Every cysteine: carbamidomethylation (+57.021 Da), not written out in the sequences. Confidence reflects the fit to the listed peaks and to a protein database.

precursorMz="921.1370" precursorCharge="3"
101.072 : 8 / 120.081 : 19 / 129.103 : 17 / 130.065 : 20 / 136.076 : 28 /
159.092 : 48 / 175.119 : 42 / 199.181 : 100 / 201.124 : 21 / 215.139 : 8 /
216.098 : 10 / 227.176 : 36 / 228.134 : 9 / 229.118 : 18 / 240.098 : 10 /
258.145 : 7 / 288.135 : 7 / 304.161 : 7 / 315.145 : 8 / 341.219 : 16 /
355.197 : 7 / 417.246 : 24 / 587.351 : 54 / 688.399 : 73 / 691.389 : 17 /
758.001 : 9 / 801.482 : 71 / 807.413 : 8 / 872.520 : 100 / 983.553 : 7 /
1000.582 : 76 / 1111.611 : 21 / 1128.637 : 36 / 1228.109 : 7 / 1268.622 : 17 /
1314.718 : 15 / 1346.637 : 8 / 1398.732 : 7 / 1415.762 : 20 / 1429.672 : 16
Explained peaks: 101.07 [Imm-Q], 136.08 [Imm-Y], 159.09 [Imm-W], 175.12 [y1], 199.18 [a2], 201.12 [internal SL], 215.14 [internal LT], 216.10 [internal NT], 227.18 [b2], 228.13 [internal IN], 288.14 [internal TW], 304.16 [y2], 315.15 [internal WQ], 341.22 [b3], 417.25 [y3], 587.35 [y5], 688.40 [y6], 801.48 [y7], 872.52 [y8], 983.55 [y9-NH3], 1000.58 [y9], 1111.61 [y10-NH3], 1128.64 [y10], 1314.72 [y11], 1346.64 [b11], 1398.73 [y12-NH3], 1415.76 [y12], 1429.67 [b12-H2O]
ID: IINTEQYM(ox)HSLTWQQALTGLLER, 99%
Monoisotopic mass: 2760.3905 Da; Precursor mass error: -0.5 ppm; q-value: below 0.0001; From protein: 5'-nucleotidase domain-containing protein 2 (NT5DC2, Q9H857); Protein positions: 388-410; Organism: Homo sapiens; Residues whose order the peaks leave open: T4-L11, G19-L20

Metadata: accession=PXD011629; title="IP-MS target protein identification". Digested with trypsin. Fragment ions were generated by HCD.